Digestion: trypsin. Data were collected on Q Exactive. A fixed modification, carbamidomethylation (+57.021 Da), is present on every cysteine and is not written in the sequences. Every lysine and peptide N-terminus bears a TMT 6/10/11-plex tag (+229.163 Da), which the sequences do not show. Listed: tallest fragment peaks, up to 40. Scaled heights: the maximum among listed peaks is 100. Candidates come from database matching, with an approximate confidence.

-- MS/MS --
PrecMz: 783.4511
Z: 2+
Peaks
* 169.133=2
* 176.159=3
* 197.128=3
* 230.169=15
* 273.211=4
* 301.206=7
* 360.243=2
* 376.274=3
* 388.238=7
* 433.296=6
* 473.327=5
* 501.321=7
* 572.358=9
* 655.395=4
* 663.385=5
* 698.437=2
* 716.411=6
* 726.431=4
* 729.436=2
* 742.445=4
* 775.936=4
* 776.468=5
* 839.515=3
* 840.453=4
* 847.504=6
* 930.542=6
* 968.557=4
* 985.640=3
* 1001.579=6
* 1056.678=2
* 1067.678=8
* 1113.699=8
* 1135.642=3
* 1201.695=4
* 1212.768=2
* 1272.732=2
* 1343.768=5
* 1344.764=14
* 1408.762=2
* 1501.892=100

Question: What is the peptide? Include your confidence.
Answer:
* ASLAM(+15.99)ALETGK 0.99

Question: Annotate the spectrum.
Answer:
ion	m/z
cleaved tag	230.169
a1	273.211
b1	301.206
a2	360.243
y1	376.274
b2	388.238
y2	433.296
a3	473.327
b3	501.321
b4	572.358
b5-CH4SO	655.395
y4	663.385
b6-CH4SO	726.431
y5	776.468
b7-CH4SO	839.515
y6	847.504
y7-CH4SO	930.542
b8-CH4SO	968.557
y8-CH4SO	1001.579
y10-CH4SO	1201.695

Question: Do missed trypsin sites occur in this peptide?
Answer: None present.